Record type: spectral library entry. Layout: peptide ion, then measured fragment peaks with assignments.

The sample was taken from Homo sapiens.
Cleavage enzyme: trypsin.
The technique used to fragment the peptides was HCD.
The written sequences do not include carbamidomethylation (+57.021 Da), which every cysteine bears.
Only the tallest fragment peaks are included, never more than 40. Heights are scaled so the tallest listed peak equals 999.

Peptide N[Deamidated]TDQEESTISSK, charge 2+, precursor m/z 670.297
1123.518  216 <y10>
1088.481  84
1008.495  81
992.448  76
991.466  240
880.424  931 <y8>
862.410  237 <y8-H2O>
751.381  753 <y7>
733.382  185
622.340  644 <y6>
572.189  70
535.311  275 <y5>
495.739  119 <y9-H2O(2+)>
434.260  309 <y4>
432.659  201
432.603  81
369.140  83
361.027  108
356.108  96
349.135  99
332.108  97 <b3>
328.113  81
321.177  999 <y3>
314.099  343 <b3-H2O>
310.103  100
258.109  76 <internal-QE>
244.093  199 <internal-DQ>
241.082  228
234.144  307 <y2>
217.082  342 <b2>
216.134  104 <y2-H2O>
199.071  353 <b2-H2O>
189.087  286 <a2>
171.076  499
147.113  236 <y1>
143.082  117
130.087  102 <y1-NH3>
129.102  122 <y1-H2O>
126.055  98
125.071  87
How sure: 99%

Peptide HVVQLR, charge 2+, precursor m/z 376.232
624.386  21
614.398  730 <y5>
597.369  12 <y5-NH3>
577.344  10 <b5>
515.330  999 <y4>
498.304  30 <y4-NH3>
481.277  11
464.261  27 <b4>
416.262  69 <y3>
399.233  28 <y3-NH3>
382.209  25
381.225  26
367.228  14 <parent-H2O(2+)>
341.218  17 <internal-VQL>
336.203  21 <b3>
327.202  32 <internal-VVQ>
318.192  50 <b3-H2O>
288.202  23 <y2>
271.176  67 <y2-NH3>
237.135  284 <b2>
228.134  53 <internal-VQ>
220.108  11
209.140  543 <a2>
192.113  33
175.119  123 <y1>
171.149  12
164.118  107
158.092  44 <y1-NH3>
156.113  14
138.066  45
116.071  12
112.087  11 <immonium R-NH3>
110.072  614 <immonium H>
How sure: 99%

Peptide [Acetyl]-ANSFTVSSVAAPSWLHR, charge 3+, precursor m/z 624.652
1210.635  150 <y11>
1123.590  68 <y10>
1036.563  89 <y9>
937.499  523 <y8>
899.446  40
868.034  39
866.462  373 <y7>
823.419  39
818.361  42 <b8-H2O>
800.346  54
795.424  999 <y6>
698.371  112 <y5>
644.298  108 <b6-H2O>
611.338  66 <y4>
605.809  42 <y11(2+)>
563.241  65 <b5>
545.231  103 <b5-H2O>
528.206  44
433.737  61 <y7(2+)>
425.264  60 <y3>
417.179  55
400.678  45
399.170  75
398.217  275 <y6(2+)>
345.182  44
315.130  85 <b3>
312.179  56 <y2>
297.120  97 <b3-H2O>
256.128  43 <internal-APS>
251.121  48
228.097  136 <b2>
210.087  80 <b2-H2O>
201.123  62 <internal-TV>
182.092  42
175.118  77 <y1>
173.128  75 <internal-TV-CO>
141.066  51
129.066  40
120.081  119 <immonium F>
110.071  41 <immonium H>
How sure: 99%